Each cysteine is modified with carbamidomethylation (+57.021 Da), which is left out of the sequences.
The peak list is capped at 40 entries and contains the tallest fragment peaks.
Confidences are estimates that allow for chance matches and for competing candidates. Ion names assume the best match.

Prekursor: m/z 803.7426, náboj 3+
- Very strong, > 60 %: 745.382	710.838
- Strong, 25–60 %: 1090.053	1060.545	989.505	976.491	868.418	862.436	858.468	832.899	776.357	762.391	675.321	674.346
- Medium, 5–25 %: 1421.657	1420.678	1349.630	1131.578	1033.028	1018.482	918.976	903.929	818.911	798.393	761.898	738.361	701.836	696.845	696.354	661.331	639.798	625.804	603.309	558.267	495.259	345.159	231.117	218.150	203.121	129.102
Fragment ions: 203.121: a2 | 231.117: b2 | 345.159: b3 | 761.898: y13++ | 762.391: y6 | 818.911: y14++ | 862.436: y15++ | 918.976: y16++ | 976.491: y17++ | 1033.028: y18++ | 1090.053: y19++
Sequence: MVNLDLSNPRPANPQPYAQQR
Conf.: fairly high, 90%
Modifications: none; Formula: C103H165N33O32S; Calculated monoisotopic mass: 2408.2019 Da; Error: +1.7 ppm; Intensity explained: 27%; Protein: Protein gar2 (gar2, P41891); Residues: 333-353; Neutral mass: 2408.206 Da; Order not shown by the fragments: M1-V2, P9-Q15, P16-R21

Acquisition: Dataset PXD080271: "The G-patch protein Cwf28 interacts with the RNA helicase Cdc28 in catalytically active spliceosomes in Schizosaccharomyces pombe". The sample originates from Schizosaccharomyces pombe. The study asks which proteins associate with the essential fission yeast G-patch protein Cwf28, to place it within the spliceosome. Native Cwf28-containing complexes were isolated by tandem affinity purification from a TAP-tagged strain and identified by LC-MS/MS. Two biological replicates were each measured in technical duplicate, with no control pulldown. Sample details: strain: h- cwf28-TAP::KanMX4; genotype: Cwf28 C-terminally TAP-tagged; material: tandem affinity purification eluate from cells; treatment: bait: Cwf28-TAP; medium: YE + 5S, 32 °C; extract: tandem affinity purification, tryptic digest. Cleaved with trypsin. Spectra were recorded on LTQ Orbitrap Elite using HCD fragmentation.